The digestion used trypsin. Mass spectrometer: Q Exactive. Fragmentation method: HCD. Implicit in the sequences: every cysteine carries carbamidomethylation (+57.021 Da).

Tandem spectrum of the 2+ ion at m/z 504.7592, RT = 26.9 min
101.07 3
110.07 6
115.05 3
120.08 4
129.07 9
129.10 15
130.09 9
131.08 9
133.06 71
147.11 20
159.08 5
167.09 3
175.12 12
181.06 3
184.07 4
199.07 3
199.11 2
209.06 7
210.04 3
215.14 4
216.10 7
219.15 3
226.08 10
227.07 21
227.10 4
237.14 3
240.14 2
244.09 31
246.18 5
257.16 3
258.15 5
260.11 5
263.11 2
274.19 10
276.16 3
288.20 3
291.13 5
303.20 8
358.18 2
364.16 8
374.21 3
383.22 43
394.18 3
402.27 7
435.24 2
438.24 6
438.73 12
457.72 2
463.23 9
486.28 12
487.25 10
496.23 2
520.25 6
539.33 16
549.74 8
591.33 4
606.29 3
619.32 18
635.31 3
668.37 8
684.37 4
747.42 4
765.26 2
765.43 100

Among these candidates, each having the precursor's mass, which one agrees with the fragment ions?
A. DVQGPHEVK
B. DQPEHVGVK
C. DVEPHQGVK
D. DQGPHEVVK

B, that is, DQPEHVGVK.

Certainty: 0.99
Peak annotations: 147.11 [y1], 246.18 [y2], 303.20 [y3], 402.27 [y4], 539.33 [y5], 668.37 [y6], 765.43 [y7], 383.22 [y7²⁺], 244.09 [b2], 129.10 [y1-H2O], 130.09 [y1-NH3], 747.42 [y7-H2O], 374.21 [y7-H2O²⁺], 438.24 [y8-H2O²⁺], 438.73 [y8-NH3²⁺], 226.08 [b2-H2O], 227.07 [b2-NH3], 216.10 [a2], 199.11 [int. PE-CO], 227.10 [int. PE], 237.14 [int. HV], 364.16 [int. PEH], 463.23 [int. PEHV], 619.32 [int. PEHVGV], 101.07 [immonium Q], 110.07 [immonium H]